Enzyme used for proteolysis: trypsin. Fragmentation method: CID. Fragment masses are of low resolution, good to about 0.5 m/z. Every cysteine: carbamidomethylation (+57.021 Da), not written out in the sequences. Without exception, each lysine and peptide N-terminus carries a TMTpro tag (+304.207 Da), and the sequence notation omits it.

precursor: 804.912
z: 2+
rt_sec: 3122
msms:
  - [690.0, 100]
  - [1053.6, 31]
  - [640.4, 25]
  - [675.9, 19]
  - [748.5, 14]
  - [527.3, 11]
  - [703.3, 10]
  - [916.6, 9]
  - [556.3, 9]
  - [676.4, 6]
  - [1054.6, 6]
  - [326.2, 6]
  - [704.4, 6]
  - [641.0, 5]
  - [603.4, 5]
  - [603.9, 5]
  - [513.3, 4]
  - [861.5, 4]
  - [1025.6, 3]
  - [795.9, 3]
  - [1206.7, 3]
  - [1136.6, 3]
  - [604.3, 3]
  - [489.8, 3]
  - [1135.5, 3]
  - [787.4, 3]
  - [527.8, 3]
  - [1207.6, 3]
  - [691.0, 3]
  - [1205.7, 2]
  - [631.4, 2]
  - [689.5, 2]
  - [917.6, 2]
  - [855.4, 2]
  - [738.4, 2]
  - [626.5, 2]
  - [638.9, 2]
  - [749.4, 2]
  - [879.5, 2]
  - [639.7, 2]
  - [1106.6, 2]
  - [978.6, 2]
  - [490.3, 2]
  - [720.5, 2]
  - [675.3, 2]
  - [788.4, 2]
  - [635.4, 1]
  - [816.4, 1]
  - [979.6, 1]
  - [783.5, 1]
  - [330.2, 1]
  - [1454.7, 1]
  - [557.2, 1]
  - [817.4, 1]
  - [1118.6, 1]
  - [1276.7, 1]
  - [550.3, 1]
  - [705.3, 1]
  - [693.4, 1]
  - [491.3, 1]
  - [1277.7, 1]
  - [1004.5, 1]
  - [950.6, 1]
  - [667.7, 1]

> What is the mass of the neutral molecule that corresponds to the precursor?
The calculation (m/z − 1.00728) × 2 returns 1607.809 Da.

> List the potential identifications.
GESGLPAHPEVPD 0.99

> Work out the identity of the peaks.
330.2 y3 | 527.3 b8^2 | 556.3 y5 | 557.2 y5 iso1 | 640.4 b10^2 | 690.0 b11^2 | 748.5 b5 | 749.4 b5 iso1 | 795.9 p-H2O^2 | 861.5 y8 | 916.6 b7 | 917.6 b7 iso1 | 1025.6 a8 | 1053.6 b8 | 1054.6 b8 iso1

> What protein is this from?
LIM domain kinase 1 (LIMK1, P53667), residues 635 to 647.

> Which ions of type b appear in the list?
b5, b7, b8, b10 and b11.

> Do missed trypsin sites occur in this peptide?
There are none.

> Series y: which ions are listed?
y3, y5 and y8.